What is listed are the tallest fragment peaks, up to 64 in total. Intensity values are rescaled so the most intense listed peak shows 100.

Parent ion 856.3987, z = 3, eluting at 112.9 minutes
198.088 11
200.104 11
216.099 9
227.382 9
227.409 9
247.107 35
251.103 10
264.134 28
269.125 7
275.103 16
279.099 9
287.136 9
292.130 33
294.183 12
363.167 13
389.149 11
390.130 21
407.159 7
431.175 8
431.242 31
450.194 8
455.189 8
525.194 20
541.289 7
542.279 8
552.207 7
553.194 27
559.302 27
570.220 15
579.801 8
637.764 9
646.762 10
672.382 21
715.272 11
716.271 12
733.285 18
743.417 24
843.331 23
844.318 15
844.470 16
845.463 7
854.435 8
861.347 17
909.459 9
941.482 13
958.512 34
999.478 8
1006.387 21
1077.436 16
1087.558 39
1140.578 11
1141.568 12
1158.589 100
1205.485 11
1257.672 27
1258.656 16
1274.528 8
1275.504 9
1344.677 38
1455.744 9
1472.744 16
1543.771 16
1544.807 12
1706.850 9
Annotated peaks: internal QS-H2O 198.088; internal AQ 200.104; internal QS 216.099; internal YD-CO 251.103; a2 264.134; internal AQS-H2O 269.125; b2-NH3 275.103; internal YD 279.099; internal AQS 287.136; b2 292.130; y2 294.183; internal QYA 363.167; b3-H2O 389.149; b3-NH3 390.130; b3 407.159; y3 431.242; y4-H2O 541.289; y4-NH3 542.279; b4-H2O 552.207; b4-NH3 553.194; y4 559.302; b4 570.220; y10^2+ 579.801; y5 672.382; b5-H2O 715.272; b5 733.285; y6 743.417; b6-H2O 843.331; b6-NH3 844.318; y7 844.470; b6 861.347; y16-NH3^2+ 909.459; y8-NH3 941.482; y8 958.512; y17^2+ 999.478; b7-H2O 1006.387; b8-H2O 1077.436; y9 1087.558; y10-H2O 1140.578; y10-NH3 1141.568; y10 1158.589; b9-H2O 1205.485; y11 1257.672; y12 1344.677; y13-NH3 1455.744; y13 1472.744; y14 1543.771; y15 1706.850
Candidate: QYDYYQYAQSVAENTAIQHFK [0.99]
Formula: C117H163N29O37; Calculated mass: 2566.1765 Da; Matched intensity: 82%; Protein: Hydrolase, carbon-nitrogen family protein (SPD_0815, A0A0H2ZR25); Protein positions: 55-75; Taxon: Streptococcus pneumoniae; Measured neutral mass: 2566.174 Da; Order not fixed by the main ion series: Q1-Y2, F20-K21

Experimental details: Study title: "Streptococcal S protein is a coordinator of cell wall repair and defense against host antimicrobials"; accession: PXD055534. The sample material stems from Streptococcus pneumoniae D39. Experimental condition: strain: D39; material: cell lysate; medium: C+Y medium; time: exponential phase (OD600 0.2); extract: GFP-Trap pull-down. Proteins were subjected to digestion with trypsin. The experiment used Orbitrap Exploris 480 as its mass spectrometer.